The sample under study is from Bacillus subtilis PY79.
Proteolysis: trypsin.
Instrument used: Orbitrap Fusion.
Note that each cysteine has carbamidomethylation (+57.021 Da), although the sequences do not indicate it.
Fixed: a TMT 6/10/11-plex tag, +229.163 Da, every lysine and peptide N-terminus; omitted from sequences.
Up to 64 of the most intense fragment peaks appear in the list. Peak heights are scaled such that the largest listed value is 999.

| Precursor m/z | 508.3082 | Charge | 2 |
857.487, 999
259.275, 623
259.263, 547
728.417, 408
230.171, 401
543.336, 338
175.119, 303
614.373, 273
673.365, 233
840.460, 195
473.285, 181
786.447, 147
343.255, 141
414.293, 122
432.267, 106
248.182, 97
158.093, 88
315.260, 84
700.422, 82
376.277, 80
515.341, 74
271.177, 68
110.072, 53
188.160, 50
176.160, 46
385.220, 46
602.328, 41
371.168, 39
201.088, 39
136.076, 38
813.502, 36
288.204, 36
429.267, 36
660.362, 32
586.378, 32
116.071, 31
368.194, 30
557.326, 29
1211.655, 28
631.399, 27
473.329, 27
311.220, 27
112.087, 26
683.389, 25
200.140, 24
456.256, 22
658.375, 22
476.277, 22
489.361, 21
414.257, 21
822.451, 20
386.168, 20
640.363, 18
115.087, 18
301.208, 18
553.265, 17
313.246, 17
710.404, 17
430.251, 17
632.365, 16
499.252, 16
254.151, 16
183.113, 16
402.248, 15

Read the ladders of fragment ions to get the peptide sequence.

A neutral mass of 1014.602 Da follows from the precursor at m/z 508.3082 with charge 2+.

The y series goes from the C-terminus, and its starting value is water plus a proton (19.018):
y1 175.119: +156.101 = R
y2 288.204: +113.085 = L/I
y3 402.248: +114.044 = N
y4 473.285: +71.037 = A
y5 602.328: +129.043 = E
y6 673.365: +71.037 = A
Gap from the last y ion to MH+: 342.24 = L/I with the terminal +229.16

b series, read from the N-terminus, beginning at a proton (1.007):
b1 343.255: +342.248 = L/I with the terminal +229.16
b2 414.293: +71.038 = A
b3 543.336: +129.043 = E
b4 614.373: +71.037 = A
b5 728.417: +114.044 = N
Remaining mass between the last b ion and MH+ - H2O: 269.18 = a gap (could be L/I + R, in either order)

Peptide matched to the spectrum: LAEANLR, computed mass 1014.602 Da. Caveat: nothing in these steps tells L from I.

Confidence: 99%
Assigned peaks: b(5)+ = 728.417 | whole tag = 230.171 | b(3)+ = 543.336 | y(1)+ = 175.119 | b(4)+ = 614.373 | y(6)+ = 673.365 | y(4)+ = 473.285 | b(1)+ = 343.255 | b(2)+ = 414.293 | y(1)-NH3+ = 158.093 | a(1)+ = 315.260 | a(5)+ = 700.422 | a(3)+ = 515.341 | y(2)-NH3+ = 271.177 | y(3)-NH3+ = 385.220 | y(5)+ = 602.328 | y(2)+ = 288.204 | a(4)+ = 586.378 | R-NH3 immonium = 112.087 | y(4)-NH3+ = 456.256 | internal AEAN = 386.168 | b(5)-H2O+ = 710.404 | y(3)+ = 402.248